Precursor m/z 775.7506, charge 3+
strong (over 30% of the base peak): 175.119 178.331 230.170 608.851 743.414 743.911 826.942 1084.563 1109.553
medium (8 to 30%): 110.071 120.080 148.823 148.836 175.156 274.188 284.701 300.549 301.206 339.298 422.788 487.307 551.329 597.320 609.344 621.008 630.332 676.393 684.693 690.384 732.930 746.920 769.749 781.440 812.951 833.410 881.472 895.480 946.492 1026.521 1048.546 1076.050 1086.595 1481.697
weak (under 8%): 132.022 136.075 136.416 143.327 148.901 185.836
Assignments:
y1 +R	175.119
y2 +V	274.188
y6	833.410
y7 +L	946.492
y8 +Y	1109.553
y11 +EQD	1481.697
b1 +[+229.1629]-A	301.206
b3 +SV	487.307
b4^2 +K[+229.1629]	422.788
b6^2 +EQ	551.329
b7^2 +D	608.851
b8^2 +Y	690.384
b9^2 +L	746.920
b10^2 +C[+57.0215]	826.942
b11^2 +H	895.480
b13^2 +VY	1026.521
b14^2 +V	1076.050
p-H2O^3	769.749
imm H	110.071
imm Y	136.075
cleaved tag	230.170
Ranked matches:
  [+229.1629]-ASVK[+229.1629]EQDYLC[+57.0215]HVYVR (confidence 99%)
Modifications: a TMT 6/10/11-plex tag on the N-terminus, a TMT 6/10/11-plex tag on K4 and carbamidomethylation on C10
Molecular formula: C98[13C]8H167N25[15N]2O29S
Calculated mass: 2324.2353 Da
Precursor error: -2.3 ppm
Explained intensity: 52%
Bonds covered: 11 of 14
Protein match: Synaptobrevin homolog YKT6 (YKT6, O15498)
Position in protein: 57-71
Organism: Homo sapiens
Residues whose order the peaks leave open: S2-V3, E5-Q6, V12-Y13

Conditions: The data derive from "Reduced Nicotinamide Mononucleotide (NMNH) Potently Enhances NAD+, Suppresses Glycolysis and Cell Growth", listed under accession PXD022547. The sample was taken from Homo sapiens. Recorded for this sample: material: cultured cells. Enzyme: trypsin. The peptide ions were fragmented by HCD; the mass spectrometer was Orbitrap Fusion Lumos.